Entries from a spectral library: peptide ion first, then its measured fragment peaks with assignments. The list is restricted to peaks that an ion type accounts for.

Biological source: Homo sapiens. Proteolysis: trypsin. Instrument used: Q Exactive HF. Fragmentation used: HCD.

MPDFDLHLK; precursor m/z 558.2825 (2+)
120.081:27 <imm(F)>|129.102:19 <y1-H2O>|130.086:17 <y1-NH3>
147.113:26 <y1>|185.092:21 <internal-PD-CO>|201.105:14 <a2>
213.087:45 <internal-PD>|223.155:7 <internal-LH-CO>|229.098:7 <b2>
242.185:4 <y2-H2O>|251.150:26 <internal-LH>|260.197:24 <y2>
344.127:12 <b3>|360.155:6 <internal-PDF>|364.233:10 <internal-LHL>
366.180:8 <internal-DLH>|397.256:34 <y3>|475.182:21 <internal-PDFD>
479.263:4 <internal-DLHL>|483.757:15 <y8-H2O++>|485.227:7 <b8++>
492.761:100 <y8++>|510.340:36 <y4>|513.244:11 <internal-FDLH>
588.264:10 <internal-PDFDL>|606.222:4 <b5>|625.368:21 <y5>
725.325:41 <internal-PDFDLH>|754.426:4 <y6-H2O>|772.435:51 <y6>
869.453:4 <y7-H2O>|887.462:76 <y7>|966.509:4 <y8-H2O>
984.515:62 <y8>
Certainty: 99%